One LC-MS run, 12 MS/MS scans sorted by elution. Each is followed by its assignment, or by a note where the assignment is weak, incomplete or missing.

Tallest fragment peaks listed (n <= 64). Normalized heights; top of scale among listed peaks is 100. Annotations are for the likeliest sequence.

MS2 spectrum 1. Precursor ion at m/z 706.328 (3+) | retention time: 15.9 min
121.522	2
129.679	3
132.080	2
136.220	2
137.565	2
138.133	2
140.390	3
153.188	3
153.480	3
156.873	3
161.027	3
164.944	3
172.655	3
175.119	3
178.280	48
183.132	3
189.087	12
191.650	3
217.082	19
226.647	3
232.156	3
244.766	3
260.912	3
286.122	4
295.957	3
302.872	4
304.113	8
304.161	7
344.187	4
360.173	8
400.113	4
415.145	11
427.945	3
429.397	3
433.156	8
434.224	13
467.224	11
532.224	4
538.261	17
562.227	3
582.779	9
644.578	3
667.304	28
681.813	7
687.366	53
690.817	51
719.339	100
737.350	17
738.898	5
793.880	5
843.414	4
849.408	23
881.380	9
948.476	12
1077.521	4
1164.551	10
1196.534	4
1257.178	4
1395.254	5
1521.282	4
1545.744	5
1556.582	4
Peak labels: -
Best hit: unknown

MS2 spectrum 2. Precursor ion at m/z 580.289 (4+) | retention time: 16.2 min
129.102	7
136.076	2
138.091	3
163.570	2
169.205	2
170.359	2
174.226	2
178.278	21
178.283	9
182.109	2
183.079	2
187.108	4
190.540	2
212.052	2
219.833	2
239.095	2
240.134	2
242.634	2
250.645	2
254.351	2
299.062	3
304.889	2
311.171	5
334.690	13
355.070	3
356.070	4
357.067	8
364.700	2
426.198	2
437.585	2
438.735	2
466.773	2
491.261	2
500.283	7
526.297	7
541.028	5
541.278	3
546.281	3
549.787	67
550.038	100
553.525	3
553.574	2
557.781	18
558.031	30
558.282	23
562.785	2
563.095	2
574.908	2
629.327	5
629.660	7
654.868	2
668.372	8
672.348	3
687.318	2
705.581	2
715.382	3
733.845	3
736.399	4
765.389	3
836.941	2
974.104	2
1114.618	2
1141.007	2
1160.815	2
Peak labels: y4 (500.28) | y4++ (250.65) | y5 +E (629.33) | b2 +VS (187.11) | b12-NH3++ (687.32)
Best hit: VSDIC[+71.0371]ISMQARDWLELPDR 0.45 / another sequence or form 0.55

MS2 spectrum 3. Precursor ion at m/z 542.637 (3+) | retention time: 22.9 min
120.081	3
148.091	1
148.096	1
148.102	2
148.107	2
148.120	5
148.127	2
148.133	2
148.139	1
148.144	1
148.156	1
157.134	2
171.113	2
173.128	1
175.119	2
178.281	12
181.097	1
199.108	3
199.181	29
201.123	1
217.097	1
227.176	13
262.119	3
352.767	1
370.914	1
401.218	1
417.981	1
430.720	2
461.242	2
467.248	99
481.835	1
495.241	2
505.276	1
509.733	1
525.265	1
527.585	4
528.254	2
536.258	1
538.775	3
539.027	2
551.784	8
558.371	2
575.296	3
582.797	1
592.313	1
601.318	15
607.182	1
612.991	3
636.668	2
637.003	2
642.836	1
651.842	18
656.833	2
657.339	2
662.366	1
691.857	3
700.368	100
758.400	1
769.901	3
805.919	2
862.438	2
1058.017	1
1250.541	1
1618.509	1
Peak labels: -
Best hit: none found

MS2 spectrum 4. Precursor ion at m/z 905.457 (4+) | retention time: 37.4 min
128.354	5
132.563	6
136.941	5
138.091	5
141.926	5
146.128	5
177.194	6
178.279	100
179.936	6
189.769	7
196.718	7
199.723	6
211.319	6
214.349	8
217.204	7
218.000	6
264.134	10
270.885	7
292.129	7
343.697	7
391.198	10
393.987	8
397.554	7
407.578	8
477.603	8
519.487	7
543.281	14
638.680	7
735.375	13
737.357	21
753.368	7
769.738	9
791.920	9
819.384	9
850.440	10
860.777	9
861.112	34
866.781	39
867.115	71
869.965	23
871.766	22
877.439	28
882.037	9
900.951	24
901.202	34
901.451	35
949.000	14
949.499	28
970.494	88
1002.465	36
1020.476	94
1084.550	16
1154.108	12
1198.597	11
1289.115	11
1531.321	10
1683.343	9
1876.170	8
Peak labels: -
Best hit: no reliable match

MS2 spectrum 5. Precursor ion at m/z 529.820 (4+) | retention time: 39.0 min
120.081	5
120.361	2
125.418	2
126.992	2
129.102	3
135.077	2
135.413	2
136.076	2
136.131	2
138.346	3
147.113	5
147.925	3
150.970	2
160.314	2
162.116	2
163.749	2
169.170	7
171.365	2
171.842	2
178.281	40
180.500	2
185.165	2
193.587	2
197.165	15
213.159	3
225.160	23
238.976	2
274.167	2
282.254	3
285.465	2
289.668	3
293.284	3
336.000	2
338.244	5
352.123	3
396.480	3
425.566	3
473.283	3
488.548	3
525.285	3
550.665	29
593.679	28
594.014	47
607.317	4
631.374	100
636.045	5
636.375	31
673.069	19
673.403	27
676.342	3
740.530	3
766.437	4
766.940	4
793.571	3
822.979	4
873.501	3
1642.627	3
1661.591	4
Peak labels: -
Best hit: unknown

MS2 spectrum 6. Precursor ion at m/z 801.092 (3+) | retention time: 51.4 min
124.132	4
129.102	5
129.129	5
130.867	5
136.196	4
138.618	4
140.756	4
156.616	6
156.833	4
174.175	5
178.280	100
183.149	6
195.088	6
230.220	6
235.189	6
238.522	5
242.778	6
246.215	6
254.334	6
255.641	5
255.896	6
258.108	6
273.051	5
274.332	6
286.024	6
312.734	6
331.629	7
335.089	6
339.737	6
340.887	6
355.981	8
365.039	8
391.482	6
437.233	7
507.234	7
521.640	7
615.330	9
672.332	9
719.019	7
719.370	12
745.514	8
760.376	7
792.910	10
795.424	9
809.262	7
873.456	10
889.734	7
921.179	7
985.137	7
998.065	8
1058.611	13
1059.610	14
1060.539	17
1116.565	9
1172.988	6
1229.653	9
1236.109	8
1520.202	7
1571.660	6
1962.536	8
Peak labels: b7 (760.38) | b8 +I (873.46) | b8++ (437.23) | p-NH3+++ (795.42)
Best hit: MKPGAFQIAEGAITINEGREIR 0.45 / another sequence or form 0.55

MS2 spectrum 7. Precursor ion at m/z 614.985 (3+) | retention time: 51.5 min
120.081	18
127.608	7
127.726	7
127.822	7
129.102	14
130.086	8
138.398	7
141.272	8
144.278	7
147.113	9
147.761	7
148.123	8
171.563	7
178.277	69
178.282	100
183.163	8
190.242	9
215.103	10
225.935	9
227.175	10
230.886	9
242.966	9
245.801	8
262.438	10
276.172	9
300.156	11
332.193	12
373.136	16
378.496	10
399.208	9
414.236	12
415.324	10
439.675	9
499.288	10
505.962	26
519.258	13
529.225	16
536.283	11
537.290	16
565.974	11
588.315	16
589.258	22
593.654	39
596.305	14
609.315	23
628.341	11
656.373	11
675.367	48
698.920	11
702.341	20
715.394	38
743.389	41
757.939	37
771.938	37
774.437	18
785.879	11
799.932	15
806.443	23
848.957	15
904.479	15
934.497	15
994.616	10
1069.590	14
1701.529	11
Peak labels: -
Best hit: unassigned

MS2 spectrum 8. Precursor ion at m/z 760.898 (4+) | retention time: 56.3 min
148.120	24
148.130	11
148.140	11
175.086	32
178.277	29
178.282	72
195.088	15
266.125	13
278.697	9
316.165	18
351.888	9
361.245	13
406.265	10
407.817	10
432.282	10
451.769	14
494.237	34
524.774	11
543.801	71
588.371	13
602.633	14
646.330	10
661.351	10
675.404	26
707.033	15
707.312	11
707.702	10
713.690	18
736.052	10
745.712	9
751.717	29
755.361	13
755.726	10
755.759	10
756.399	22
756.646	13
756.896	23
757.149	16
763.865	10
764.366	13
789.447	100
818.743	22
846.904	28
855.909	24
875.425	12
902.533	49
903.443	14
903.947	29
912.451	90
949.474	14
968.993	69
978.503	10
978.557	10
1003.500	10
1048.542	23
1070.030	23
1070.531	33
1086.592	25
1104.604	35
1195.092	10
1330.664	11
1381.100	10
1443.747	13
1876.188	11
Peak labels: -
Best hit: unidentified

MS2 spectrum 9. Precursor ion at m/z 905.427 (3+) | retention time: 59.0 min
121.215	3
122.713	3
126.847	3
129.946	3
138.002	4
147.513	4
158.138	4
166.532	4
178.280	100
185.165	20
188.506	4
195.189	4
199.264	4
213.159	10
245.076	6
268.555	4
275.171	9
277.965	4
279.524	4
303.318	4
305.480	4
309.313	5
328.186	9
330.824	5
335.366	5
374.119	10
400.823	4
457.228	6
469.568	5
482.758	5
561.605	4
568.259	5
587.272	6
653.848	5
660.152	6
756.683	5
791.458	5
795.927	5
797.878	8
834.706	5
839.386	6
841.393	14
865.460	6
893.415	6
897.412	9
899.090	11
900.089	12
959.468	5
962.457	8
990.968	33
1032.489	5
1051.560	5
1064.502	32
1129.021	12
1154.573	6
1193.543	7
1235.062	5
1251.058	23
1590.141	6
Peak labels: y17++ (990.97) | y18++ +F (1064.50) | b5 (587.27) | b21++ (1235.06)
Best hit: NIC[+71.0371]NAFELFGTLFETMKDAHDAR 0.35 / another sequence or form 0.65

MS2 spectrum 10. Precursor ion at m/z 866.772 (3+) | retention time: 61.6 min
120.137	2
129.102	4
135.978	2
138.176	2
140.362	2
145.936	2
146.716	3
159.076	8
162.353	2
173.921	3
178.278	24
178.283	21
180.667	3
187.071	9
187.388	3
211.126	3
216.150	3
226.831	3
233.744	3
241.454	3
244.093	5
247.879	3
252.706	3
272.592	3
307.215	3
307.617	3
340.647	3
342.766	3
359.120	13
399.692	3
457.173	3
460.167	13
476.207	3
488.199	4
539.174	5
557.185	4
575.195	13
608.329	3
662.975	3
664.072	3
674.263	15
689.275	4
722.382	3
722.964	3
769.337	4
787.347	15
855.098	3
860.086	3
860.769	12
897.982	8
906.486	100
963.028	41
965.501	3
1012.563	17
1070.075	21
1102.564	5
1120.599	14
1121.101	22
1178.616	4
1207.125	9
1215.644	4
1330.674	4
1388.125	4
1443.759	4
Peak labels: -
Best hit: no peptide assigned

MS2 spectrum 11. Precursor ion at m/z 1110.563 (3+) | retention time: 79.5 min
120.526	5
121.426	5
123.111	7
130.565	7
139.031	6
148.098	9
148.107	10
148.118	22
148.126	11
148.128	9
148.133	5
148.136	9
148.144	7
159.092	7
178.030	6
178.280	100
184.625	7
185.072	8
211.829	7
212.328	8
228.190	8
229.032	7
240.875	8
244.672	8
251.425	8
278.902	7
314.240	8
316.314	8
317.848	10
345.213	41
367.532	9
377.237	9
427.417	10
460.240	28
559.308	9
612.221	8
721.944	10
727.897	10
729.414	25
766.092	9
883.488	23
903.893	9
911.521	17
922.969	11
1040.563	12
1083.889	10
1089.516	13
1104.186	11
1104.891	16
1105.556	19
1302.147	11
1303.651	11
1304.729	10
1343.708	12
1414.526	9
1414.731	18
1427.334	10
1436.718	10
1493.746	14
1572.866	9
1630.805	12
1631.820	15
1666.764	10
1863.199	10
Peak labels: -
Best hit: no reliable match

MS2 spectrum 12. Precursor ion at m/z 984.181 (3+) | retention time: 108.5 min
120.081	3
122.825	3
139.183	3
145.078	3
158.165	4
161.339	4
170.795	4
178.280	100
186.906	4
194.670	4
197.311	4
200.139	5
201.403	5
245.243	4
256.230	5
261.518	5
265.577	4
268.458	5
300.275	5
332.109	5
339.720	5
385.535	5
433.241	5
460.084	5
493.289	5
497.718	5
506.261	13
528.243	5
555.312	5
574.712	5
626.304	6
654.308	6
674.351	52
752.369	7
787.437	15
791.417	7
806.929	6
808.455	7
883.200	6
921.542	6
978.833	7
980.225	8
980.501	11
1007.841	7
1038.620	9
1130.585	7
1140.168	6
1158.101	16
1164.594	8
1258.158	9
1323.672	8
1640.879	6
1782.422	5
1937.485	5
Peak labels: -
Best hit: unknown

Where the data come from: In terms of species, the sample is from Bacillus subtilis subsp. subtilis str. 168. Cells crosslinked in suspension with DSSO, lysed; soluble proteome fractionated by protein SEC into pools; tryptic digestion; crosslinked peptides enriched by SCX and separated by peptide SEC; Orbitrap Fusion Lumos or Q Exactive HF LC-MS/MS. The sample: strain: 168; material: cells, soluble proteome; treatment: in-cell crosslinking with DSSO; extract: crosslinked peptides enriched by cation exchange and size exclusion chromatography. The proteins were cleaved with trypsin. The instrument used was Orbitrap Fusion Lumos.